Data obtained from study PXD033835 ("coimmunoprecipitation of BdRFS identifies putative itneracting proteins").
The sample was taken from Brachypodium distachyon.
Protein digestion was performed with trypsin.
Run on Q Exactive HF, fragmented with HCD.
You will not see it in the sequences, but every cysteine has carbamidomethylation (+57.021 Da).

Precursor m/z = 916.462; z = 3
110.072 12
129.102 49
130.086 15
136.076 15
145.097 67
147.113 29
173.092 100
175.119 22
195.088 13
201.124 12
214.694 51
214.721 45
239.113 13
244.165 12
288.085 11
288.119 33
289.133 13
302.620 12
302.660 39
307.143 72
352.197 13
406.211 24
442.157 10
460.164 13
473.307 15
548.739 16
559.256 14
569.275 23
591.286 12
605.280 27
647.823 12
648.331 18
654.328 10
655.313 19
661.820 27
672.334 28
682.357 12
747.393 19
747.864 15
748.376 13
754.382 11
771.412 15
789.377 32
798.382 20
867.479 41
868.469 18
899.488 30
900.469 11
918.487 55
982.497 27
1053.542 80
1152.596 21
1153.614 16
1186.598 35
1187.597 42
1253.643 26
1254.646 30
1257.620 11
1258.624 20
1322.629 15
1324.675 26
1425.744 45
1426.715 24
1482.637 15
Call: TADGDEGGKHQLITATVADGKLYVCK
Match probability: 99%
Matched intensity: 58%
Cleavages seen: 17 of 25
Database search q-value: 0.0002
Protein match: 23 kDa subunit of oxygen evolving system of photosystem II (LOC100827919, I1H3Y8)
Position in protein: 202-227
Species: Brachypodium distachyon
Residues the ladder does not order: T1-A2, G4-D5, E6-Q11, G20-K21
Ion assignments:
| m/z | ion |
|---|---|
| 110.072 | H immonium |
| 129.102 | y1-H2O |
| 130.086 | y1-NH3 |
| 136.076 | Y immonium |
| 145.097 | a2 |
| 147.113 | y1 |
| 173.092 | b2 |
| 201.124 | int. TV |
| 288.119 | b3 |
| 289.133 | y2-H2O |
| 307.143 | y2 |
| 406.211 | y3 |
| 442.157 | b5-H2O |
| 460.164 | b5 |
| 548.739 | b11++ |
| 569.275 | y4 |
| 605.280 | b12++ |
| 654.328 | y12-NH3++ |
| 661.820 | b13++ |
| 682.357 | y5 |
| 747.864 | b15++ |
| 789.377 | b16-H2O++ |
| 798.382 | b16++ |
| 867.479 | y7 |
| 982.497 | y8 |
| 1053.542 | y9 |
| 1152.596 | y10 |
| 1253.643 | y11 |
| 1254.646 | y11 iso1 |
| 1322.629 | b13 |
| 1324.675 | y12 |
| 1425.744 | y13 |